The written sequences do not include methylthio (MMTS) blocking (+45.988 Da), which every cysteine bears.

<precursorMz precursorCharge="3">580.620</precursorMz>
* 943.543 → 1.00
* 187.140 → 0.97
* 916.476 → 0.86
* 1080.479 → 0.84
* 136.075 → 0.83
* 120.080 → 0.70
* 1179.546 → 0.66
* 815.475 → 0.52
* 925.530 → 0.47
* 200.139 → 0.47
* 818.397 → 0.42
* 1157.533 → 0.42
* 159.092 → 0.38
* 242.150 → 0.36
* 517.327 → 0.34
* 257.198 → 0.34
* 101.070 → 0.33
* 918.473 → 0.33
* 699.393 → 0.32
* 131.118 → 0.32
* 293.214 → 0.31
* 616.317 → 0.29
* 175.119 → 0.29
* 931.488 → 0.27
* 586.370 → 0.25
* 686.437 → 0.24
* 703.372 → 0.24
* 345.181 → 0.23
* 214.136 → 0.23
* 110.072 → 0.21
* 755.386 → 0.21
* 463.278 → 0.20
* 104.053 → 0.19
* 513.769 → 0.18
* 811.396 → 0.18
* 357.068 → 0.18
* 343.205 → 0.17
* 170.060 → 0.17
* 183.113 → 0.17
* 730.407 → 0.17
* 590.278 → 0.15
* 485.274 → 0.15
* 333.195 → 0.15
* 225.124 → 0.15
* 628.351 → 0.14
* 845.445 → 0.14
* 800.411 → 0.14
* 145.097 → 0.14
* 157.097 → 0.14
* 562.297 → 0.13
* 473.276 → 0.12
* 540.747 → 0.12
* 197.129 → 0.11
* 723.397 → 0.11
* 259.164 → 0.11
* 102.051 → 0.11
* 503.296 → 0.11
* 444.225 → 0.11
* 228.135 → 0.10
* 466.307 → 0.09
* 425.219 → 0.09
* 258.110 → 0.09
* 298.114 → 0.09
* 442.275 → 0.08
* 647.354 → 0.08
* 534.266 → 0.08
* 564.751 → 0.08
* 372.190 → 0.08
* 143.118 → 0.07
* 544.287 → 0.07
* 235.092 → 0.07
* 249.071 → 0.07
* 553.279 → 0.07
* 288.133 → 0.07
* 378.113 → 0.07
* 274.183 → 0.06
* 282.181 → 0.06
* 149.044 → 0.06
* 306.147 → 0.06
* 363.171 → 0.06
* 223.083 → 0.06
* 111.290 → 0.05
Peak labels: Imm-F 120.080; b2 157.097; y1 175.119; internal-GFT-18 288.133; internal-GFT 306.147; internal-CID 378.113; b5-18 444.225; y4 503.296; y9^2 540.747; y10^2 590.278; y6 703.372; y7 818.397; y8 931.488; y9 1080.479; y10 1179.546
Candidates, best first:
  VGGFTVVCIDAEEAKR: 0.99
Mods: only the fixed ones
Chemical formula: C74H122N20O24S2
Theoretical neutral mass: 1738.8382 Da
Explained intensity: 22%
Backbone bonds with an ion: 8 of 15
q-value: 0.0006
From protein: Aspartate aminotransferase (EOD39_5783, A0A444UD05)
Position in protein: 560-575
Precursor neutral mass: 1738.838 Da

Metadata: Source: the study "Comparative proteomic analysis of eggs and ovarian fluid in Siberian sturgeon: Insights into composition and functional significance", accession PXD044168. The biological material was derived from Acipenser baerii. The proteins had been digested by trypsin. Instrument: Orbitrap Exploris 480.